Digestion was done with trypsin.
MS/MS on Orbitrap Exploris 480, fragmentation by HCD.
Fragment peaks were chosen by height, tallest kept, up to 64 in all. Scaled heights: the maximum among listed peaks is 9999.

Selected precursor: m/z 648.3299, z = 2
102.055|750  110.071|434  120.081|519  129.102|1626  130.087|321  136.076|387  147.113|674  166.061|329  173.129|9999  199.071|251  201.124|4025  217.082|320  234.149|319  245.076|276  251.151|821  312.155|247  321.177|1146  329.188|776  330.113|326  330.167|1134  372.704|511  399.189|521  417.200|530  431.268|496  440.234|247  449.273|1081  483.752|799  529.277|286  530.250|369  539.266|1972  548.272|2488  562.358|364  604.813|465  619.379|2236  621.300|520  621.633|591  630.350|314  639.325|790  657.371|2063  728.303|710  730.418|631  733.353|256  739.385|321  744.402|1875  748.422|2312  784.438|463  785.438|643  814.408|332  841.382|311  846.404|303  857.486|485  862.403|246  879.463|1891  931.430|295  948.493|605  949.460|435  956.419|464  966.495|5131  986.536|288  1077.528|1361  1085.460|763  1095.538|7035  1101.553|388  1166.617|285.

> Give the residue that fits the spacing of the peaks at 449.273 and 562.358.
Between the peaks lies a gap of 113.085, matching leucine or isoleucine (L/I), for which the residue mass is 113.084.

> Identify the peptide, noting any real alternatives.
1. SIESMEGLKSSK [99%]

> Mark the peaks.
102.055	Imm-E
129.102	y1-18
130.087	y1-17
147.113	y1
173.129	a2
199.071	int ES-18
201.124	b2
217.082	int ES
312.155	b3-18
321.177	y3
330.167	b3
399.189	b4-18
417.200	b4
440.234	y8^2+
449.273	y4
483.752	y9^2+
539.266	y10-18^2+
548.272	y10^2+
562.358	y5
604.813	y11^2+
619.379	y6
639.325	precursor-18^2+
730.418	y7-18
748.422	y7
879.463	y8
948.493	y9-18
949.460	y9-17
966.495	y9
1077.528	y10-18
1095.538	y10

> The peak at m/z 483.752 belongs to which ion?
The ion observed at m/z 483.752 is y9^2+. It represents the last 9 residues (SMEGLKSSK), charge 2+.

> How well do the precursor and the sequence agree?
Theory gives m/z 648.3292; the error is then +1.1 ppm.

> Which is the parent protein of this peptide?
Prefoldin subunit alpha (pfdA, Q6LX82, Methanococcus maripaludis), residues 39 to 50.